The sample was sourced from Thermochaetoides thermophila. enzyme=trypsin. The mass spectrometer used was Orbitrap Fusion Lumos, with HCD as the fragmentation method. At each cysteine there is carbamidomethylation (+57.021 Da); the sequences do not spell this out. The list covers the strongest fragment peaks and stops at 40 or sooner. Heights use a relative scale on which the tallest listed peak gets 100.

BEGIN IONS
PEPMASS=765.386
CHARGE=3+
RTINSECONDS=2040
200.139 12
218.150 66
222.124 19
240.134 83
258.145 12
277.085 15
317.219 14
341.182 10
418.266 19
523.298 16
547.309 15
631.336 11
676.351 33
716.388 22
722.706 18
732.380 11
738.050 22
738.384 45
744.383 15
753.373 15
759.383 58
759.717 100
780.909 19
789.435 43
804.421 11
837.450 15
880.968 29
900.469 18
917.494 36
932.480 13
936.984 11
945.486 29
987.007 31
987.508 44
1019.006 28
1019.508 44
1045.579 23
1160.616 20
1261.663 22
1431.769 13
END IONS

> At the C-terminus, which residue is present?
K, that is, lysine.

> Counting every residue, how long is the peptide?
20 residues long.

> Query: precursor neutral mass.
With 1.00728 as the proton mass, (m/z − 1.00728) × 3 = 2293.136 Da.

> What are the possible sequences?
EKM(ox)ESLEGLTDKQIEETVAK, probability 99%

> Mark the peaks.
218.15 y2 +AK | 317.22 y3 +V | 418.27 y4 +T | 547.31 y5 +E | 676.35 y6 +E | 789.44 y7 +I | 917.49 y8 +Q | 523.30 y9^2 +K | 1160.62 y10 +D | 1261.66 y11 +T | 631.34 y11^2 | 1431.77 y13 +GL | 716.39 y13^2 | 780.91 y14^2 +E | 837.45 y15^2 +L | 880.97 y16^2 +S | 945.49 y17^2 +E | 1019.01 y18^2 +M(ox) | 258.15 b2 +EK | 200.14 y2-H2O | 900.47 y8-NH3 | 936.98 y17-NH3^2 | 987.01 y18-CH4SO^2 | 240.13 b2-H2O | 341.18 b3-CH4SO | 759.38 parent-H2O^3 | 759.72 parent-NH3^3 | 277.09 internal M(ox)E | 987.51 y18-CH4SO^2 M+1 | 1019.51 y18^2 M+1

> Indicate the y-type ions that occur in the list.
y2, y3, y4, y5, y6, y7, y8, y9, y10, y11, y13, y14, y15, y16, y17 and y18.

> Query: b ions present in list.
b2.

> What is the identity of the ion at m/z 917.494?
The identity of the m/z 917.494 peak is y8: the last 8 residues (QIEETVAK), charge 1+.